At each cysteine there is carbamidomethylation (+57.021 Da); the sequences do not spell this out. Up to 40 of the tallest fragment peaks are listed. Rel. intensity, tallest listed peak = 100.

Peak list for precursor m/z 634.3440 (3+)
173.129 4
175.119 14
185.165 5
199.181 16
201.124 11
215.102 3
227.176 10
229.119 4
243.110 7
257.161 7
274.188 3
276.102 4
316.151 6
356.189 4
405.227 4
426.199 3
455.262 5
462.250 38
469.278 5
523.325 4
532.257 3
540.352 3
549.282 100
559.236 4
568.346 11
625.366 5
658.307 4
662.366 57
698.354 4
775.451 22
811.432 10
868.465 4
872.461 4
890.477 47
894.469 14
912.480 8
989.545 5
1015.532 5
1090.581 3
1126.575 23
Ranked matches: {"LLGGQVGGETVDLLSGMVR": "99%"}
Modifications: none; Molecular formula: C81H141N23O27S; Calculated monoisotopic mass: 1900.0088 Da; Error: +0.7 ppm; Share of listed intensity explained: 91%; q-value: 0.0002; Protein match: ATP synthase subunit delta (atpH, A0ABY3YYH3); Location: 68-86; Order not shown by the fragments: G3-Q5, G8-E9
Explained peaks: 173.129 = internal TV-28, 175.119 = y1, 199.181 = a2, 201.124 = internal TV, 215.102 = internal VD, 227.176 = b2, 229.119 = internal DL, 243.110 = internal GGQ, 257.161 = y2-17, 274.188 = y2, 276.102 = internal SGM, 316.151 = internal TVD, 405.227 = y3, 462.250 = y4, 469.278 = b5, 532.257 = y5-17, 540.352 = a6, 549.282 = y5, 568.346 = b6, 625.366 = b7, 662.366 = y6, 775.451 = y7, 811.432 = b9, 872.461 = y8-18, 890.477 = y8, 894.469 = y18(2+), 912.480 = b10, 989.545 = y9, 1126.575 = b12

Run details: Source species: Streptomyces rimosus subsp. rimosus. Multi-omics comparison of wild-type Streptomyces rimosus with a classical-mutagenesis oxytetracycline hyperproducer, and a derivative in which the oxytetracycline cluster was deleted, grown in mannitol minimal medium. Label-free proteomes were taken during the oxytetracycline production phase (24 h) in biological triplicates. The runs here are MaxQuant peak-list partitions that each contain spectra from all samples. Sample details: material: cells. The peptides come from proteins digested with trypsin. MS/MS acquired on Q Exactive HF. The peak lists were processed by MaxQuant, which moves fragments of known charge to their 1+ m/z.